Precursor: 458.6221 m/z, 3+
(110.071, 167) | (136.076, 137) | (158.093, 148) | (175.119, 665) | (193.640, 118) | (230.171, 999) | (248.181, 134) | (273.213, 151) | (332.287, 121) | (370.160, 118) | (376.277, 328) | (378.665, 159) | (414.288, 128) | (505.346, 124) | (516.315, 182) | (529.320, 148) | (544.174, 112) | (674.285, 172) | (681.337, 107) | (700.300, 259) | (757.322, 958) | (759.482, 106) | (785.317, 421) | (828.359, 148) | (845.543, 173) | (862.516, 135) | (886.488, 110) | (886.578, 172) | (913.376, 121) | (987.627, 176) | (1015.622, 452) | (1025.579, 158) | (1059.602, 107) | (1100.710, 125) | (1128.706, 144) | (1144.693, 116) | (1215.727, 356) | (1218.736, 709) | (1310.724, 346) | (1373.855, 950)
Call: (+229.16)-ALDK(+229.16)ELAR
Estimated confidence: 99%
Modified residues: a TMT 6/10/11-plex tag on the N-terminus and a TMT 6/10/11-plex tag on K4
Share of listed intensity explained: 42%
Bonds covered: 6 of 7
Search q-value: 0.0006
From protein: Protein Daple (CCDC88C, Q9P219)
Organism: Homo sapiens
Order taken from the database: A1-L2
Interpreted peaks:
158.093 → y1-17
175.119 → y1
230.171 → tag ion
273.213 → a1
414.288 → b2
529.320 → b3
845.543 → y5
886.578 → b4
987.627 → a5
1015.622 → b5
1100.710 → a6
1128.706 → b6
1373.855 → precursor

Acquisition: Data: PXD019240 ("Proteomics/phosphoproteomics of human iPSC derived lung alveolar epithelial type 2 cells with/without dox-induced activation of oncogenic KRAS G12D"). The sample derives from Homo sapiens. Recorded for this sample: strain: iPSC line with NKX2-1 GFP and SFTPC tdTomato reporters; material: iPSC-derived alveolar epithelial type 2 cells; genotype: doxycycline-inducible KRAS G12D in AAVS1; extract: whole proteome; tmt mix: doxycycline vs vehicle. Proteolysis: trypsin. These spectra were measured on Q Exactive HF-X. Fragment m/z values are singly charged equivalents where a charge could be assigned, and as recorded otherwise.